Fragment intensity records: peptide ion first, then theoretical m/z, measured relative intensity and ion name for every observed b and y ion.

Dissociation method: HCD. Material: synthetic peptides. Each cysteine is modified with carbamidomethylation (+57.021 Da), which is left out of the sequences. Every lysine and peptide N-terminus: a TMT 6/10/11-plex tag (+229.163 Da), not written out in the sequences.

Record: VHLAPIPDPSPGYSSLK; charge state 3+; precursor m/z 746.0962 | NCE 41
233.65  7.0 "b2^2+"
290.19  15.0 "b3^2+"
325.71  20.0 "b4^2+"
329.24  39.0 "b1"
374.24  6.0 "b5^2+"
376.28  47.0 "y1"
430.78  2.0 "b6^2+"
466.30  100.0 "b2"
489.36  19.0 "y2"
490.78  9.0 "y7^2+"
534.30  1.0 "y8^2+"
576.39  29.0 "y3"
579.38  53.0 "b3"
650.42  72.0 "b4"
663.42  43.0 "y4"
747.47  10.0 "b5"
826.49  12.0 "y5"
860.56  11.0 "b6"
883.51  19.0 "y6"
980.56  23.0 "y7"
1067.59  3.0 "y8"
1072.64  3.0 "b8"
1164.65  5.0 "y9"

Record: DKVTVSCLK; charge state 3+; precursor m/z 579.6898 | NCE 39
325.20  5.0 "y3^2+"
345.20  44.0 "b1"
351.73  38.0 "b2^2+"
368.71  2.0 "y4^2+"
376.28  77.0 "y1"
401.27  46.0 "b3^2+"
451.79  100.0 "b4^2+"
489.36  41.0 "y2"
501.32  46.0 "b5^2+"
544.84  30.0 "b6^2+"
624.85  28.0 "b7^2+"
649.39  27.0 "y3"
681.40  11.0 "b8^2+"
696.94  33.0 "y8^2+"
702.46  8.0 "b2"
736.42  64.0 "y4"
801.52  5.0 "b3"
835.49  17.0 "y5"
902.57  6.0 "b4"
936.54  20.0 "y6"
1001.64  4.0 "b5"
1035.61  5.0 "y7"
1088.67  3.0 "b6"
1248.70  2.0 "b7"

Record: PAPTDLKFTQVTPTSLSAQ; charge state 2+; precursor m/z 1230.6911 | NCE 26
147.08  6.2 "y1"
218.11  4.2 "y2"
398.26  63.5 "b2"
418.23  3.1 "y4"
505.26  4.2 "y5"
596.36  5.2 "b4"
703.36  82.3 "y7"
711.39  70.8 "b5"
715.43  6.2 "b9^2+"
779.46  17.7 "b10^2+"
804.41  36.5 "y8"
824.47  7.3 "b6"
828.99  42.7 "b11^2+"
879.51  100.0 "b12^2+"
903.48  7.3 "y9"
978.56  27.1 "b14^2+"
1022.08  30.2 "b15^2+"
1078.62  56.2 "b16^2+"
1122.14  53.1 "b17^2+"
1132.58  4.2 "y11"
1157.66  79.2 "b18^2+"
1181.73  17.7 "b7"
1328.80  7.3 "b8"
1429.85  9.4 "b9"
1557.90  5.2 "b10"
1656.97  15.6 "b11"
1758.02  17.7 "b12"

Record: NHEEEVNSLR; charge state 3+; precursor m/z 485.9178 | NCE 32
175.12  26.0 "y1"
241.14  62.0 "b2^2+"
288.20  5.0 "y2"
294.68  2.0 "y5^2+"
305.66  100.0 "b3^2+"
344.21  38.0 "b1"
370.18  96.0 "b4^2+"
375.24  24.0 "y3"
434.70  99.0 "b5^2+"
481.27  96.0 "b2"
484.24  14.0 "b6^2+"
489.28  91.0 "y4"
541.26  8.0 "b7^2+"
556.77  4.0 "y9^2+"
584.78  4.0 "b8^2+"
588.35  61.0 "y5"
610.31  17.0 "b3"
717.39  68.0 "y6"
739.36  10.0 "b4"
846.43  70.0 "y7"
868.40  14.0 "b5"
967.47  2.0 "b6"
975.47  15.0 "y8"

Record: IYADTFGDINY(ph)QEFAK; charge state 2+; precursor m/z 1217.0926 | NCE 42
343.25  100.0 "b1"
376.28  63.0 "y1"
447.31  34.0 "y2"
506.32  52.0 "b2"
577.35  23.0 "b3"
594.38  31.0 "y3"
692.38  67.0 "b4"
723.42  12.0 "y4"
793.43  18.0 "b5"
851.48  8.0 "y5"
940.50  4.0 "b6"
997.52  7.0 "b7"
1094.51  5.0 "y6"
1112.55  27.0 "b8"
1208.56  1.0 "y7"
1225.63  4.0 "b9"
1321.64  2.0 "y8"
1339.67  3.0 "b10"

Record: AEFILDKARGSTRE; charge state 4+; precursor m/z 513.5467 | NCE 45
148.06  7.0 "y1"
275.14  3.0 "y5^2+"
301.21  23.0 "b1"
304.16  3.0 "y2"
353.19  2.0 "y6^2+"
378.56  42.0 "y8^3+"
388.70  2.0 "y7^2+"
405.21  3.0 "y3"
416.90  2.0 "y9^3+"
430.25  100.0 "b2"
492.24  3.0 "y4"
501.64  2.0 "b9^3+"
541.31  8.0 "y12^3+"
549.26  15.0 "y5"
567.33  5.0 "y8^2+"
577.32  83.0 "b3"
583.34  5.0 "b12^3+"
584.33  6.0 "y13^3+"
624.85  3.0 "y9^2+"
638.39  2.0 "b7^2+"
681.39  4.0 "y10^2+"
690.40  23.0 "b4"
737.93  2.0 "y11^2+"
803.49  5.0 "b5"
811.46  2.0 "y12^2+"
875.99  1.0 "y13^2+"
918.51  9.0 "b6"

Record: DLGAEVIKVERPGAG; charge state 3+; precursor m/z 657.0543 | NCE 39
301.15  64.7 "y4"
345.20  100.0 "b1"
457.25  41.2 "y5"
458.28  23.5 "b2"
515.30  29.4 "b3"
521.81  11.8 "y8^2+"
578.36  11.8 "y9^2+"
586.34  29.4 "b4"
627.89  23.5 "y10^2+"
642.90  52.9 "b8^2+"
685.36  23.5 "y7"
692.43  23.5 "b9^2+"
715.38  64.7 "b5"
727.93  5.9 "y12^2+"
756.44  29.4 "y13^2+"
756.96  41.2 "b10^2+"
812.98  35.3 "y14^2+"
814.45  29.4 "b6"
927.53  11.8 "b7"
1042.62  11.8 "y8"
1155.70  11.8 "y9"

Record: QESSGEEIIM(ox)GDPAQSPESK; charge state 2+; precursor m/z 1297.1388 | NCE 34
358.23  11.0 "b1"
376.28  12.0 "y1"
463.31  18.0 "y2"
487.27  13.0 "b2"
574.30  9.0 "b3"
592.35  2.0 "y3"
661.34  8.0 "b4"
689.40  53.0 "y4"
718.36  4.0 "b5"
776.44  32.0 "y5"
847.40  12.0 "b6"
904.49  10.0 "y6"
975.53  3.0 "y7"
976.44  23.0 "b7"
1072.58  100.0 "y8"
1089.53  24.0 "b8"
1187.61  4.0 "y9"
1202.61  20.0 "b9"
1244.63  11.0 "y10"
1349.65  4.0 "b10"
1391.67  4.0 "y11"
1406.67  1.0 "b11"
1504.75  3.0 "y12"
1521.69  16.0 "b12"
1617.84  1.0 "y13"

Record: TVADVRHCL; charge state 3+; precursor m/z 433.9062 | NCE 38
132.10  7.0 "y1"
292.13  13.0 "y2"
293.15  1.0 "y4^2+"
331.22  35.0 "b1"
342.68  20.0 "y5^2+"
429.19  5.0 "y3"
430.29  36.0 "b2"
436.26  49.0 "b6^2+"
501.32  20.0 "b3"
504.79  15.0 "b7^2+"
584.81  2.0 "b8^2+"
585.29  12.0 "y4"
616.35  100.0 "b4"
684.36  10.0 "y5"
715.42  8.0 "b5"
799.39  6.0 "y6"
870.43  3.0 "y7"
871.52  3.0 "b6"